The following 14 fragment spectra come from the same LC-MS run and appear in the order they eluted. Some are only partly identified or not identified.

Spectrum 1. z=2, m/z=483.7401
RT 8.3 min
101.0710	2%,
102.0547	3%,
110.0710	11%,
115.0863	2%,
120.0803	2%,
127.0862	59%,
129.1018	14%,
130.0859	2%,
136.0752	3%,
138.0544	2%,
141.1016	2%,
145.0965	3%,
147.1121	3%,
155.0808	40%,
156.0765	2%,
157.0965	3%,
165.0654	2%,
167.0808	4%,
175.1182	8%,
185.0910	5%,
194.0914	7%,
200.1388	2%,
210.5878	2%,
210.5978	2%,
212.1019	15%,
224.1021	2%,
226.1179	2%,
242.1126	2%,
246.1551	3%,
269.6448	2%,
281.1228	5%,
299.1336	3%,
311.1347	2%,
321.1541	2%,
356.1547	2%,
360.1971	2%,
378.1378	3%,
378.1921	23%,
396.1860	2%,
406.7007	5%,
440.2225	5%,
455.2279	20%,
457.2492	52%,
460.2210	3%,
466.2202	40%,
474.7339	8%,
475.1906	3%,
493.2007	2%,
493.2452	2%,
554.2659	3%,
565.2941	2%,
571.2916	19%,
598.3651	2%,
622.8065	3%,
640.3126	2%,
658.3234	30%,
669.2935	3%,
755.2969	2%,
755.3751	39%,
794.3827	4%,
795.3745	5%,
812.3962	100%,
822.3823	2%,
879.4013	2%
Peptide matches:
#1 GPGPSNPNAR, 0.99
Monoisotopic mass: 965.4679 Da
Precursor error: -2.3 ppm
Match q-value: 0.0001
Precursor neutral mass: 965.466 Da
Order not shown by the fragments: none
What each peak is:
  127.0862 a2
  155.0808 b2
  157.0965 PS-28 internal
  167.0808 PS-18 internal
  175.1182 y1
  185.0910 PS internal
  194.0914 b3-18
  212.1019 b3
  224.1021 GPS-18 internal
  242.1126 GPS internal
  246.1551 y2
  281.1228 PSN-18 internal
  299.1336 PSN internal
  321.1541 y6-17^2
  356.1547 GPSN internal
  360.1971 y3
  378.1921 y7^2
  396.1860 b5
  406.7007 y8^2
  440.2225 y4-17
  455.2279 y9^2
  457.2492 y4
  474.7339 p-18^2
  493.2007 b6-17
  554.2659 y5-17
  571.2916 y5
  640.3126 y6-18
  658.3234 y6
  755.3751 y7
  794.3827 y8-18
  795.3745 y8-17
  812.3962 y8

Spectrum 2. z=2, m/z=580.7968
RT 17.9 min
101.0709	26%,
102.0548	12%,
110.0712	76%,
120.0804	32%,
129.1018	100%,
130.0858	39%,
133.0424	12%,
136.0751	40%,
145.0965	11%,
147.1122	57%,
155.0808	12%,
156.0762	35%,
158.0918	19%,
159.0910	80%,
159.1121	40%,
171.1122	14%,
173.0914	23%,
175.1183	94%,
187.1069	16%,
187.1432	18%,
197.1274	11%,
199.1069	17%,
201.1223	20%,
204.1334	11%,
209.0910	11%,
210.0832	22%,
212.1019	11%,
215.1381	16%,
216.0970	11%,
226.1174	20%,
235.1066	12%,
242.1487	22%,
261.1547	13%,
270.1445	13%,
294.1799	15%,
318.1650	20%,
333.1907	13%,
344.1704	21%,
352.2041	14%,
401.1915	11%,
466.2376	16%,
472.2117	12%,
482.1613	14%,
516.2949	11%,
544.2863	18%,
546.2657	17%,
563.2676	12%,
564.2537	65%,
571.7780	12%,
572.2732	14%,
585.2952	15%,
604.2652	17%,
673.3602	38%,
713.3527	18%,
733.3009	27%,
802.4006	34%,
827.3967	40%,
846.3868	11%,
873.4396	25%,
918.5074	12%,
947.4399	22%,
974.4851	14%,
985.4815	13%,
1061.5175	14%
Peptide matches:
#1 VSTAEGQELAR, 0.99
Monoisotopic mass: 1159.5833 Da
Precursor error: -3.7 ppm
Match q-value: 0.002
Precursor neutral mass: 1159.579 Da
Order not shown by the fragments: G6-A10
What each peak is:
  101.0709 immonium Q
  102.0548 immonium E
  158.0918 y1-17
  159.1121 a2
  175.1183 y1
  187.1069 b2
  270.1445 b3-18
  673.3602 y6
  802.4006 y7
  873.4396 y8
  974.4851 y9
  1061.5175 y10

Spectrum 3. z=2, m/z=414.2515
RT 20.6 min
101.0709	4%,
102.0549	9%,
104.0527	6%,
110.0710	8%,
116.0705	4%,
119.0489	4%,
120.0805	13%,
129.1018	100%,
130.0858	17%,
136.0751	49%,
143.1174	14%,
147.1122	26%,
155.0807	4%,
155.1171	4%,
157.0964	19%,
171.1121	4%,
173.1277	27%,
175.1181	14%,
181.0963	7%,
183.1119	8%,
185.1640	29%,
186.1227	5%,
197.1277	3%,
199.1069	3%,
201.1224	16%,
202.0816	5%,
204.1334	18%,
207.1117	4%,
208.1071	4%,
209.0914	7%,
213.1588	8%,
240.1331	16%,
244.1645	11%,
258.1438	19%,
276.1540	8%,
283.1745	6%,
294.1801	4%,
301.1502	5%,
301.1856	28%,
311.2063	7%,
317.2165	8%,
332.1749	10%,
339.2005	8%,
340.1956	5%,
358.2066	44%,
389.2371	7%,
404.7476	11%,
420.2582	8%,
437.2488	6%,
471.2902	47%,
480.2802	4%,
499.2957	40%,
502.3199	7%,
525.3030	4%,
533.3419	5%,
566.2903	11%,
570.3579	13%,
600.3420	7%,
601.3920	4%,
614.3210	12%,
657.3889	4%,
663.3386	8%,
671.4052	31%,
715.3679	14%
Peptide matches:
#1 GVTVIGPGK, 0.99
Monoisotopic mass: 826.4913 Da
Precursor error: -3.4 ppm
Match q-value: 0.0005
Precursor neutral mass: 826.488 Da
Order not shown by the fragments: G1-V2
What each peak is:
  129.1018 a2
  130.0858 y1-17
  143.1174 IG-28 internal
  147.1122 y1
  155.0807 GP internal
  157.0964 b2
  171.1121 IG internal
  173.1277 VT-28 internal
  183.1119 VT-18 internal
  185.1640 VI-28 internal
  186.1227 y2-18
  201.1224 VT internal
  204.1334 y2
  213.1588 VI internal
  240.1331 b3-18
  258.1438 b3
  283.1745 y3-18
  301.1856 y3
  339.2005 b4-18
  340.1956 y4-18
  358.2066 y4
  471.2902 y5
  570.3579 y6
  671.4052 y7

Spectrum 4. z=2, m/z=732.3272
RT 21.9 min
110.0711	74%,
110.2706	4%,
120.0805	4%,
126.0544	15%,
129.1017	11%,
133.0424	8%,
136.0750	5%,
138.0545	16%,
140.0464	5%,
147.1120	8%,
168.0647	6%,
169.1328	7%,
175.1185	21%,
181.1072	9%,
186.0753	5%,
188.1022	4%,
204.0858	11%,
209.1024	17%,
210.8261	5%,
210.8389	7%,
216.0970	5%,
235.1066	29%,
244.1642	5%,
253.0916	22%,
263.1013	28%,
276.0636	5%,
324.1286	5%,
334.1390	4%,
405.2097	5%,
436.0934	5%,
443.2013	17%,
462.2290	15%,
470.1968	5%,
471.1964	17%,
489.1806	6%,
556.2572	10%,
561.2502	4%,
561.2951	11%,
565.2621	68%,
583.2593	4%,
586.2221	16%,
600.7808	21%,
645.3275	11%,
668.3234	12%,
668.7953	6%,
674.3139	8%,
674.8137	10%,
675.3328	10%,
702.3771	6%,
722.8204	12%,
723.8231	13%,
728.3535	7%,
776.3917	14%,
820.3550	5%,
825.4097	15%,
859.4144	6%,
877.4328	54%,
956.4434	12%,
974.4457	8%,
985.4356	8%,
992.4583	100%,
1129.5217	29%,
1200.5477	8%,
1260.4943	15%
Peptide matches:
#1 DFAHDTTNVGTER with an M+1 precursor, 0.99
Monoisotopic mass: 1461.6484 Da
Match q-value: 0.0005
Precursor neutral mass: 1462.640 Da (M+1 peak)
Order not shown by the fragments: T11-E12
What each peak is:
  110.0711 immonium H
  120.0805 immonium F
  175.1185 y1
  181.1072 AH-28 internal
  188.1022 TN-28 internal
  209.1024 AH internal
  216.0970 TN internal
  235.1066 a2
  253.0916 HD internal
  263.1013 b2
  324.1286 AHD internal
  334.1390 b3
  405.2097 y3
  443.2013 a4
  462.2290 y4
  471.1964 b4
  556.2572 y10-18^2
  561.2951 y5
  565.2621 y10^2
  586.2221 b5
  600.7808 y11^2
  674.3139 y12^2
  674.8137 y12^2 isotope
  675.3328 y6
  722.8204 p-18^2
  776.3917 y7
  859.4144 y8-18
  877.4328 y8
  974.4457 y9-18
  992.4583 y9
  1129.5217 y10
  1200.5477 y11

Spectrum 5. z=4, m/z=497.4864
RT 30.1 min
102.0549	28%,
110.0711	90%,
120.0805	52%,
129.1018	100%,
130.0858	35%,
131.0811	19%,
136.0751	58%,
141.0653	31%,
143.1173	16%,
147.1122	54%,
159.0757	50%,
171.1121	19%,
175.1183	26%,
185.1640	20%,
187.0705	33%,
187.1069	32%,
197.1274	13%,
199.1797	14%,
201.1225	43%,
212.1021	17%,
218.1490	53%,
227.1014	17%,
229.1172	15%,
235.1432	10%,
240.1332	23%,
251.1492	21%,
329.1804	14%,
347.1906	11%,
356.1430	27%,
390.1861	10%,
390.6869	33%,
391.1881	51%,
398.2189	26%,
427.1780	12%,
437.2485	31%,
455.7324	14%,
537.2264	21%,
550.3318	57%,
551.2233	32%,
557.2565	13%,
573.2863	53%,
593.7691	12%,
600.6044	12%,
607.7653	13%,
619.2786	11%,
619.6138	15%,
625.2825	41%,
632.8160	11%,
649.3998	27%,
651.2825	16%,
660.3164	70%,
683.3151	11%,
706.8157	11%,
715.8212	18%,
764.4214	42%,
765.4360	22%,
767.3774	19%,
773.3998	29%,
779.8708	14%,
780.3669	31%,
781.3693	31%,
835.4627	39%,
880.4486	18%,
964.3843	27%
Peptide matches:
#1 LGEEKEEFDHLSPEEAK, 0.99
Monoisotopic mass: 1985.9218 Da
Precursor error: -2.7 ppm
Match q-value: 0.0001
Precursor neutral mass: 1985.916 Da
Order not shown by the fragments: E6-D9, P13-E14
What each peak is:
  102.0549 immonium E
  110.0711 immonium H
  120.0805 immonium F
  129.1018 y1-18
  130.0858 y1-17
  143.1173 a2
  147.1122 y1
  171.1121 b2
  201.1225 y2-17
  218.1490 y2
  329.1804 y3-18
  347.1906 y3
  356.1430 PEE internal
  427.1780 PEEA internal
  455.7324 y8^2
  573.2863 y5
  607.7653 b10^2
  625.2825 y16^3
  660.3164 y6
  706.8157 y12-18^2
  715.8212 y12^2
  773.3998 y7
  779.8708 y13^2

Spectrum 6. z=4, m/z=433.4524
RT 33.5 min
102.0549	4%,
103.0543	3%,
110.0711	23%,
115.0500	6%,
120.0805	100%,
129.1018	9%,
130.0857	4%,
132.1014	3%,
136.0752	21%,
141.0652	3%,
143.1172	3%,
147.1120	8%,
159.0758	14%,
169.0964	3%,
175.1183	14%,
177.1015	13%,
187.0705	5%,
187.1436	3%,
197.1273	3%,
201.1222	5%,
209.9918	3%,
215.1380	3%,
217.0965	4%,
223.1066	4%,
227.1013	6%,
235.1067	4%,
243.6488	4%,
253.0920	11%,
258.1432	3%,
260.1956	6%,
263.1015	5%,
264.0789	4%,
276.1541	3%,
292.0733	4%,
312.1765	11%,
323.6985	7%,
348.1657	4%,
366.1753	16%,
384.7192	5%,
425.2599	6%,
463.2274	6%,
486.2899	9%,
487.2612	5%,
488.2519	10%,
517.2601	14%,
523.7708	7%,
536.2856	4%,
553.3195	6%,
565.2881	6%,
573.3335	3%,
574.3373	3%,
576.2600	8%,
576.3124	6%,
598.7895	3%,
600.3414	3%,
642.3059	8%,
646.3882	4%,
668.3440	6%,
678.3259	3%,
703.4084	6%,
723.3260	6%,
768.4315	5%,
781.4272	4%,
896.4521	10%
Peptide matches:
#1 GGFDASYHDLDQIHR, 0.99
Monoisotopic mass: 1729.7808 Da
Precursor error: -0.2 ppm
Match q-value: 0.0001
Precursor neutral mass: 1729.780 Da
Order not shown by the fragments: F3-A5
What each peak is:
  110.0711 immonium H
  115.0500 b2
  120.0805 immonium F
  136.0752 immonium Y
  141.0652 AS-18 internal
  159.0758 AS internal
  175.1183 y1
  187.0705 DA internal
  235.1067 FD-28 internal
  253.0920 HD internal
  263.1015 FD internal
  312.1765 y2
  366.1753 HDL internal
  425.2599 y3
  517.2601 y8^2
  536.2856 y4-17
  553.3195 y4
  598.7895 y9^2
  642.3059 y10^2
  668.3440 y5
  781.4272 y6
  896.4521 y7

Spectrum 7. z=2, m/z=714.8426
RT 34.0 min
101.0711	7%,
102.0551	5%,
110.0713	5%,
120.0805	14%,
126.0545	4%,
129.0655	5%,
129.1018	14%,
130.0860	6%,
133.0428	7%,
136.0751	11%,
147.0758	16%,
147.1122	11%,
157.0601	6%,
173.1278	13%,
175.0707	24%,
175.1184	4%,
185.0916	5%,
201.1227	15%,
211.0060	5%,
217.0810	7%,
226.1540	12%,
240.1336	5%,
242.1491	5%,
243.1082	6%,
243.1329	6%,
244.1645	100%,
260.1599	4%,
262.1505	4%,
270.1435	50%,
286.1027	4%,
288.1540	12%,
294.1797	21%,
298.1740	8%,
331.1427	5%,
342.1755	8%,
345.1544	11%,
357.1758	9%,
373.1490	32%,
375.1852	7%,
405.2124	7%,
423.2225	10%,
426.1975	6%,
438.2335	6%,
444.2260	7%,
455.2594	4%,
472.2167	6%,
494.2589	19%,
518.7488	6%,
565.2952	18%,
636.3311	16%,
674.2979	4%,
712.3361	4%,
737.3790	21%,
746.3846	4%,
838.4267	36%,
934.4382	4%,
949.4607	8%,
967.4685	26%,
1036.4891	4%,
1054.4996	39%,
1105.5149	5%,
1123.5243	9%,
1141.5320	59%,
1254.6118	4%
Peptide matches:
#1 SSLSSETTAAAEFK, 0.99
Monoisotopic mass: 1427.6780 Da
Precursor error: -5.1 ppm
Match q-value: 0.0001
Precursor neutral mass: 1427.671 Da
Order not shown by the fragments: none
What each peak is:
  102.0551 immonium E
  120.0805 immonium F
  129.1018 y1-18
  130.0860 y1-17
  147.0758 a2
  147.1122 y1
  157.0601 b2-18
  173.1278 SL-28 internal
  175.0707 b2
  201.1227 SL internal
  217.0810 SE internal
  260.1599 a3
  270.1435 b3-18
  288.1540 b3
  294.1797 y2
  357.1758 b4-18
  375.1852 b4
  405.2124 y3-18
  423.2225 y3
  494.2589 y4
  518.7488 y10-18^2
  565.2952 y5
  636.3311 y6
  674.2979 b7-18
  737.3790 y7
  838.4267 y8
  949.4607 y9-18
  967.4685 y9
  1036.4891 y10-18
  1054.4996 y10
  1123.5243 y11-18
  1141.5320 y11
  1254.6118 y12

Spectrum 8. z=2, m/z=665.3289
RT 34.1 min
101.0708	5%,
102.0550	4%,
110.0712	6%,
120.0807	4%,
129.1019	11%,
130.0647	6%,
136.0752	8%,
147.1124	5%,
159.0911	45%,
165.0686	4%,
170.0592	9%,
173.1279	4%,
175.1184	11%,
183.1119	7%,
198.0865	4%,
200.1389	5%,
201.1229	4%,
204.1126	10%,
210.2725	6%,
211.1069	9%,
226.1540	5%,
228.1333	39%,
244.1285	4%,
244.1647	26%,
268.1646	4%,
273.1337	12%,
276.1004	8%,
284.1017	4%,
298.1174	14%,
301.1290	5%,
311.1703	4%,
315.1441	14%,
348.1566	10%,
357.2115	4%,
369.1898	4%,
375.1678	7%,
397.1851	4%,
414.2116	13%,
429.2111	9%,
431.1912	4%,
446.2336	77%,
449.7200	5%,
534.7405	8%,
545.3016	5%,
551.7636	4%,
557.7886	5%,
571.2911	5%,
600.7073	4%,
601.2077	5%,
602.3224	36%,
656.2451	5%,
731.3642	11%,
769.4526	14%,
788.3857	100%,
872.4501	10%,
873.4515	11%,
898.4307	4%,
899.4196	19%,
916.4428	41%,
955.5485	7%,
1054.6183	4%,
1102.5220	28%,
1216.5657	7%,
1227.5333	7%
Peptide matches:
#1 INWQGEGVPSSR, 0.99
Monoisotopic mass: 1328.6473 Da
Precursor error: -3.1 ppm
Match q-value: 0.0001
Precursor neutral mass: 1328.643 Da
Order not shown by the fragments: P9-S11
What each peak is:
  101.0708 immonium Q
  102.0550 immonium E
  159.0911 immonium W
  175.1184 y1
  200.1389 a2
  211.1069 b2-17
  228.1333 b2
  273.1337 NW-28 internal
  301.1290 NW internal
  315.1441 WQ internal
  397.1851 b3-17
  414.2116 b3
  429.2111 y4-17
  446.2336 y4
  449.7200 y9-18^2
  545.3016 y5
  551.7636 y10^2
  602.3224 y6
  731.3642 y7
  788.3857 y8
  898.4307 y9-18
  899.4196 y9-17
  916.4428 y9
  1102.5220 y10
  1216.5657 y11

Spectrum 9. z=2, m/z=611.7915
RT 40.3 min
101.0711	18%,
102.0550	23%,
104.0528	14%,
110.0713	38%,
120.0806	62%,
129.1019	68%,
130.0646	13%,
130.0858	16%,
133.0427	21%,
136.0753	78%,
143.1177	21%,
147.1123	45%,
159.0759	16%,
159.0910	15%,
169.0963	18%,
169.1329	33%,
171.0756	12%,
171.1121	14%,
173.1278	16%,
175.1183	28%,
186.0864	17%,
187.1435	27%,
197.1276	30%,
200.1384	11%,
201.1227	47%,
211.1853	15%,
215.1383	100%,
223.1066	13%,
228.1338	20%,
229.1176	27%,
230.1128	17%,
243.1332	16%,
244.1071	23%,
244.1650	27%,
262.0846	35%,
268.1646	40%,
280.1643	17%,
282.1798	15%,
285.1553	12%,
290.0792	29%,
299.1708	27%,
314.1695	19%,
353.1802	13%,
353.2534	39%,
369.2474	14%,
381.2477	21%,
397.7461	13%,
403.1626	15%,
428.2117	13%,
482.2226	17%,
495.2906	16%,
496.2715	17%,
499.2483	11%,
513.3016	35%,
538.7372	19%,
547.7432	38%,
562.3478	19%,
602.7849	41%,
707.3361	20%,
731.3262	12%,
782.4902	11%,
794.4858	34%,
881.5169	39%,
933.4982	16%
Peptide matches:
#1 C(+57.02)ELLDTC(+57.02)LAK, 0.55
#2 something unlisted, 0.45
Precursor neutral mass: 1221.568 Da
What each peak is:
  102.0550 immonium E
  129.1019 y1-18
  130.0858 y1-17
  133.0427 a1
  147.1123 y1
  200.1384 y2-18
  201.1227 y2-17
  262.0846 a2
  290.0792 b2
  403.1626 b3
  602.7849 p-18^2
  707.3361 y6
  933.4982 y8

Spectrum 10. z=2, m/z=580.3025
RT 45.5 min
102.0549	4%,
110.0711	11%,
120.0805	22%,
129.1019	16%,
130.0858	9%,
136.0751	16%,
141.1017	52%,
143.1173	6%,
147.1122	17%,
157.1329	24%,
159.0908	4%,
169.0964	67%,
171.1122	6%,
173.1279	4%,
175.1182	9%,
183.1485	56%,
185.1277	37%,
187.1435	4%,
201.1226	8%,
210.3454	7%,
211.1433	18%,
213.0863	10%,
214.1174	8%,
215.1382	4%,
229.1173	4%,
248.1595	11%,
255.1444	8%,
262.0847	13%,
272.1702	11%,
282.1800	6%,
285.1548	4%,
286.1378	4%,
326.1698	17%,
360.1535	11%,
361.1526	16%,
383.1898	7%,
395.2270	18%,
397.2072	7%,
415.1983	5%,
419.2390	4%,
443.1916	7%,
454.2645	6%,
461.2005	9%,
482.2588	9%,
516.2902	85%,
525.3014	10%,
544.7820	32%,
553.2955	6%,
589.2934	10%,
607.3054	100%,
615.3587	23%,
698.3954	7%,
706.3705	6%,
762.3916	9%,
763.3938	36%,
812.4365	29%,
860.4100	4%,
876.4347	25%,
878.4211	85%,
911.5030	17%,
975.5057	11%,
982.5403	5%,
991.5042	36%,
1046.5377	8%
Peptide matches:
#1 APIDGVPDFTK, 0.99
Monoisotopic mass: 1158.5921 Da
Precursor error: -1.4 ppm
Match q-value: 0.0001
Precursor neutral mass: 1158.590 Da
Order not shown by the fragments: P7-D8
What each peak is:
  120.0805 immonium F
  129.1019 y1-18
  130.0858 y1-17
  141.1017 a2
  147.1122 y1
  169.0964 b2
  183.1485 PI-28 internal
  201.1226 ID-28 internal
  211.1433 PI internal
  213.0863 PD internal
  229.1173 ID internal
  248.1595 y2
  282.1800 b3
  286.1378 IDG internal
  326.1698 PID internal
  360.1535 PDF internal
  383.1898 PIDG internal
  395.2270 y3
  397.2072 b4
  461.2005 PDFT internal
  482.2588 PIDGV internal
  525.3014 a6
  544.7820 y10^2
  553.2955 b6
  589.2934 y5-18
  607.3054 y5
  706.3705 y6
  763.3938 y7
  860.4100 y8-18
  878.4211 y8
  991.5042 y9

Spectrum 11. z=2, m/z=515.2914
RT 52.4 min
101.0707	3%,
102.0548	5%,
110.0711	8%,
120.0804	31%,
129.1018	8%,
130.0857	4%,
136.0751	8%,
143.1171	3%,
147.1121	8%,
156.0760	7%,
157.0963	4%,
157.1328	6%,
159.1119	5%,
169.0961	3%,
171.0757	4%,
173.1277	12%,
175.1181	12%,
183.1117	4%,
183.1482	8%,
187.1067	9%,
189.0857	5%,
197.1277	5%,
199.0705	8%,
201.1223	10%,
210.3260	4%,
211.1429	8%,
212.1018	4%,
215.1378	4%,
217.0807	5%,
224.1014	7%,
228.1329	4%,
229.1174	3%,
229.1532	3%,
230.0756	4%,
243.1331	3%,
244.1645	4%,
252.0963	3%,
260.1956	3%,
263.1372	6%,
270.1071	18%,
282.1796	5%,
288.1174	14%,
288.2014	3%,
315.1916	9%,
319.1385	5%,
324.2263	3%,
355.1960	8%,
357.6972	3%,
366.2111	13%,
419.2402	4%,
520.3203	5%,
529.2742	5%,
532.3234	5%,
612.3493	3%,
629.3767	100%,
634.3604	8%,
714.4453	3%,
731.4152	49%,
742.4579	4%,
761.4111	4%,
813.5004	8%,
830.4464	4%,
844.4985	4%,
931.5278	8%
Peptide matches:
#1 ESAIPLLMR, 0.99
Monoisotopic mass: 1028.5689 Da
Precursor error: -0.6 ppm
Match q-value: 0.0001
Precursor neutral mass: 1028.568 Da
Order not shown by the fragments: E1-S2, L7-M8
What each peak is:
  102.0548 a1
  175.1181 y1
  189.0857 a2
  199.0705 b2-18
  217.0807 b2
  270.1071 b3-18
  282.1796 AIP internal
  288.1174 b3
  315.1916 y5^2
  324.2263 IPL internal
  419.2402 y3
  532.3234 y4
  612.3493 y5-17
  629.3767 y5
  742.4579 y6
  813.5004 y7

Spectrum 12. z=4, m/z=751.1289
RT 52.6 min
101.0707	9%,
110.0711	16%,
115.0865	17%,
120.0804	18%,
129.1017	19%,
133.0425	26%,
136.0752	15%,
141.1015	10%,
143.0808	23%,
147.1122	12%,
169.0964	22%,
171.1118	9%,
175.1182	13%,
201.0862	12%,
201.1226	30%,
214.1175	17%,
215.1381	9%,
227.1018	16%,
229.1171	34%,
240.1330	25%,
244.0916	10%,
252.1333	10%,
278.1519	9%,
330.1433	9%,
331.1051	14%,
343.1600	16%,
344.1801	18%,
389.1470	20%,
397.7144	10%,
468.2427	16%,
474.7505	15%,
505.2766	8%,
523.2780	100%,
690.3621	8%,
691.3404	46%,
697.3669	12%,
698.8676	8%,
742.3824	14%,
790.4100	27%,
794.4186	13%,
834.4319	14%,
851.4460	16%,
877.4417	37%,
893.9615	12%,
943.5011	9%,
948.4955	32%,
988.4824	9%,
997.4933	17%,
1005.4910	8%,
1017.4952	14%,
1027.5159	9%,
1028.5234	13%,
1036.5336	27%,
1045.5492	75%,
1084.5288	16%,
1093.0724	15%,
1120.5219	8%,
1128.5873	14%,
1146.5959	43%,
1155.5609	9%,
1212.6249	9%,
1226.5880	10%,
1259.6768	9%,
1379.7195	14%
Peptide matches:
#1 VEC(+57.02)STPAPIDAVVYQHLTPAGPSANIHR with an M+1 precursor, 0.80
#2 VEC(+57.02)STPAPIDAVVYQHLTAPGPSANIHR with an M+1 precursor, 0.10
Two adjacent residues could be the other way round.
Precursor neutral mass: 3000.486 Da (M+1 peak)
What each peak is, taking the likeliest candidate:
  101.0707 immonium Q
  110.0711 immonium H
  133.0425 immonium C(cam)
  136.0752 immonium Y
  175.1182 y1
  201.1226 a2
  229.1171 b2
  389.1470 b3
  397.7144 y7^2
  697.3669 y6
  794.4186 y7
  851.4460 y8
  1128.5873 y21^2
  1212.6249 y23^2

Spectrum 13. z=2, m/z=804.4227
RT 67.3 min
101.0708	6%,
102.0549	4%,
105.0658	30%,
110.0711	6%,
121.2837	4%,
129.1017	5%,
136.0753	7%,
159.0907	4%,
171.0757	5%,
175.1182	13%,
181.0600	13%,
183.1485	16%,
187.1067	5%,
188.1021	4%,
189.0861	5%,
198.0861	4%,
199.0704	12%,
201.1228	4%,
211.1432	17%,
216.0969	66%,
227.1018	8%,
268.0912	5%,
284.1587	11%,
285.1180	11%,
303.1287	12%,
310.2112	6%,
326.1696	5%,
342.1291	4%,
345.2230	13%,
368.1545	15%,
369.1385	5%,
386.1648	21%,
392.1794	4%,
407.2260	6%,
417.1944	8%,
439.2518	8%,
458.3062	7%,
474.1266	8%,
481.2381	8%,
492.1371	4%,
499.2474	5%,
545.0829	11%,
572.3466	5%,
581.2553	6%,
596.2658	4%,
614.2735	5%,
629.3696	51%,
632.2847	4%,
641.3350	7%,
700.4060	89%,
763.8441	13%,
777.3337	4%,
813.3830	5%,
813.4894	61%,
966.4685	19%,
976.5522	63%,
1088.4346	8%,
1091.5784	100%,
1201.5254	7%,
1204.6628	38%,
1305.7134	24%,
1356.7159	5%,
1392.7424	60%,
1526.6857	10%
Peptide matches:
#1 SQSTLDYIAGNLGLR, 0.99
Monoisotopic mass: 1606.8315 Da
Precursor error: -0.4 ppm
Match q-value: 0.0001
Precursor neutral mass: 1606.831 Da
Order not shown by the fragments: S1-Q2, G13-L14
What each peak is:
  101.0708 immonium Q
  136.0753 immonium Y
  171.0757 ST-18 internal
  175.1182 y1
  188.1021 a2
  189.0861 ST internal
  198.0861 b2-18
  199.0704 b2-17
  216.0969 b2
  285.1180 b3-18
  303.1287 b3
  345.2230 y3
  386.1648 b4-18
  392.1794 LDY internal
  417.1944 STLD internal
  458.3062 y4
  499.2474 b5-18
  572.3466 y5
  614.2735 b6-18
  629.3696 y6
  632.2847 b6
  700.4060 y7
  777.3337 b7-18
  813.4894 y8
  976.5522 y9
  1091.5784 y10
  1204.6628 y11
  1305.7134 y12
  1392.7424 y13

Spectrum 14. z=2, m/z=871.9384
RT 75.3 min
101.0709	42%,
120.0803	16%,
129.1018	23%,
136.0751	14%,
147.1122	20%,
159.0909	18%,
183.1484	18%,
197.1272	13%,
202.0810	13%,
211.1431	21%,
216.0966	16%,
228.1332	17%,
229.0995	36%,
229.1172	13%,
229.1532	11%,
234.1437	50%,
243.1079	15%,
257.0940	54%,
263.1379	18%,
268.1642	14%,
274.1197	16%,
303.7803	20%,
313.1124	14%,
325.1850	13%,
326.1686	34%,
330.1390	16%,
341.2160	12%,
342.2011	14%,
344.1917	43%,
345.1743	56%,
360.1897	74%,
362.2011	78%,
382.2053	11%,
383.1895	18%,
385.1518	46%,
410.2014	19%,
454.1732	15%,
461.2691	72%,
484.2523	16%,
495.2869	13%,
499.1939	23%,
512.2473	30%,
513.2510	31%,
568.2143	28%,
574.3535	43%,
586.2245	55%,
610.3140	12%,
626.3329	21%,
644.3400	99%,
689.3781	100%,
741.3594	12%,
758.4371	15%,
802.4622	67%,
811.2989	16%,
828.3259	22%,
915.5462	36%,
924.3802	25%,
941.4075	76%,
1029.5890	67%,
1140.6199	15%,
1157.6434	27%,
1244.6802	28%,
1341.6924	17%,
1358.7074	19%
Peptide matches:
#1 C(+39.99)LQNSQNLIDLVQSK, 0.75
#2 something unlisted, 0.25
Precursor neutral mass: 1741.862 Da
What each peak is:
  101.0709 immonium Q
  129.1018 y1-18
  147.1122 y1
  202.0810 NS internal
  216.0966 SQ internal
  228.1332 NL internal
  229.0995 a2
  229.1172 ID internal
  234.1437 y2
  243.1079 QN internal
  257.0940 b2
  330.1390 QNS internal
  341.2160 NLI internal
  342.2011 LID internal
  344.1917 y3-18
  345.1743 y3-17
  362.2011 y3
  385.1518 b3
  461.2691 y4
  499.1939 b4
  568.2143 b5-18
  574.3535 y5
  586.2245 b5
  689.3781 y6
  802.4622 y7
  811.2989 b7-17
  828.3259 b7
  915.5462 y8
  924.3802 b8-17
  941.4075 b8
  1029.5890 y9
  1140.6199 y10-17
  1157.6434 y10
  1244.6802 y11
  1341.6924 y12-17
  1358.7074 y12

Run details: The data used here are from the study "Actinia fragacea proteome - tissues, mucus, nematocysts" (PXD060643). The sample under study is from Actinia fragacea. Experimental condition: extract: SDT buffer protein extract, trypsin digest. Digestion protease: trypsin. The instrument was Q Exactive HF, and the fragmentation method was HCD.